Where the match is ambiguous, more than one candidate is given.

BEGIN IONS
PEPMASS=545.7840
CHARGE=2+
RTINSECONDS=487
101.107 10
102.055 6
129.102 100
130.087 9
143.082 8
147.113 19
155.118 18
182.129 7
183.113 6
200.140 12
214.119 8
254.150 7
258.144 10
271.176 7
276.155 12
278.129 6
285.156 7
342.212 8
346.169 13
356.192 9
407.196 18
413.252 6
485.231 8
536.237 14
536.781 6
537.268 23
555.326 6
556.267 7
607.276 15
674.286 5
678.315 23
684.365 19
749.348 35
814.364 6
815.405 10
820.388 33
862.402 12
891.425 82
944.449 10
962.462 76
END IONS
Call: KAAAAAAEMEK, firm, 99%
PTMs: none
Molecular formula: C45H79N13O16S
Precursor mass error: +4.2 ppm
Backbone bonds with an ion: 10 of 10
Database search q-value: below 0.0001
Measured neutral mass: 1089.553 Da
Stretches of unproven order: none
Explained peaks: 101.107 = a1+; 102.055 = immonium E; 129.102 = y1-H2O+; 130.087 = y1-NH3+; 143.082 = internal-AA; 147.113 = y1+; 182.129 = b2-H2O+; 183.113 = b2-NH3+; 200.140 = b2+; 214.119 = internal-AAA; 254.150 = b3-NH3+; 258.144 = y2-H2O+; 271.176 = b3+; 276.155 = y2+; 285.156 = internal-AAAA; 342.212 = b4+; 407.196 = y3+; 413.252 = b5+; 536.237 = y4+; 536.781 = precursor-H2O++; 537.268 = precursor-NH3++; 555.326 = b7+; 607.276 = y5+; 678.315 = y6+; 684.365 = b8+; 749.348 = y7+; 815.405 = b9+; 820.388 = y8+; 891.425 = y9+; 944.449 = b10+; 962.462 = y10+

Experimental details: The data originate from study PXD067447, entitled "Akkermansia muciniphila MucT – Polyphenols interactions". The origin of the sample is Akkermansia muciniphila ATCC BAA-835. Digestion enzyme: trypsin. MS/MS on Orbitrap Exploris 480, fragmentation by HCD.